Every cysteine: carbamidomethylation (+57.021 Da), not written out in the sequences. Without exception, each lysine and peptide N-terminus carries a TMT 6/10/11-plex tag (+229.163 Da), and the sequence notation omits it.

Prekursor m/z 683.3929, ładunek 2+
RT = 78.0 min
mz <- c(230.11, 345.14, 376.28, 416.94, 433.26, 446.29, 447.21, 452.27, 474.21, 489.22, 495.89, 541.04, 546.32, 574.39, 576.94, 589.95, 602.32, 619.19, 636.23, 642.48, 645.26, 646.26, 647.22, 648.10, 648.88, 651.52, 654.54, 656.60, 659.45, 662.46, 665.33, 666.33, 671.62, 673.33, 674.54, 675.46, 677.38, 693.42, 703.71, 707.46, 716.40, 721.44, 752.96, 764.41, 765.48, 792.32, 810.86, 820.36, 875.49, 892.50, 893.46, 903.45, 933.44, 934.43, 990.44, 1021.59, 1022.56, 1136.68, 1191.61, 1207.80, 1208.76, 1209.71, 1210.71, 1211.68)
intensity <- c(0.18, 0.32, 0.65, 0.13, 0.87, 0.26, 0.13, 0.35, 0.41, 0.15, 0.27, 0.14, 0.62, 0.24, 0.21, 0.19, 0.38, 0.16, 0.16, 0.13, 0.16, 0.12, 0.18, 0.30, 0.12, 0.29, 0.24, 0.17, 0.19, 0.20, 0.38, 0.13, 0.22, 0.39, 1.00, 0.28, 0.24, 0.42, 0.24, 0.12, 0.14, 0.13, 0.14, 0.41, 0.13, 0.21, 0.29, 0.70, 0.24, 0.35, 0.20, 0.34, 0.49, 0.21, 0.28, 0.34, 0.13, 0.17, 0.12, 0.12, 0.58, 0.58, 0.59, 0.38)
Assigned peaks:
- 376.28: y1
- 433.26: y2
- 546.32: y3
- 693.42: y4
- 764.41: y5
- 892.50: y6
- 1021.59: y7
- 345.14: b1
- 474.21: b2
- 602.32: b3
- 673.33: b4
- 820.36: b5
- 933.44: b6
- 990.44: b7
- 875.49: y6-NH3
- 446.29: a2
- 574.39: a3
- 674.54: precursor-H2O++
- 765.48: y5 iso1
- 893.46: y6 iso1
- 934.43: b6 iso1
- 1022.56: y7 iso1
Proposed peptide: DEQAFLGK (prob. 99%)
Elemental formula: C56[13C]8H102N12[15N]2O18; Theoretical neutral mass: 1364.7706 Da; Precursor error: +0.5 ppm; Explained intensity: 49%; Bond coverage: 7 of 7; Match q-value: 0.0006; Source protein: Consortin (CNST, Q6PJW8); Residues: 97-104; Precursor neutral mass: 1364.771 Da

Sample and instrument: This sample is of Homo sapiens origin. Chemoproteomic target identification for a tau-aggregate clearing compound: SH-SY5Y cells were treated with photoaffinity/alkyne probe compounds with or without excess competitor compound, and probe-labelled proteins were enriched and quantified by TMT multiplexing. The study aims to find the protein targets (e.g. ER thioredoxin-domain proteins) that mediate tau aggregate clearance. Recorded for this sample: strain: SH-SY5Y; material: cell lysate; extract: streptavidin enrichment of probe-labelled proteins. The digest was prepared with trypsin. Acquisition details: instrument Orbitrap Fusion Lumos, fragmentation CID. Fragment tolerance: 0.5 m/z.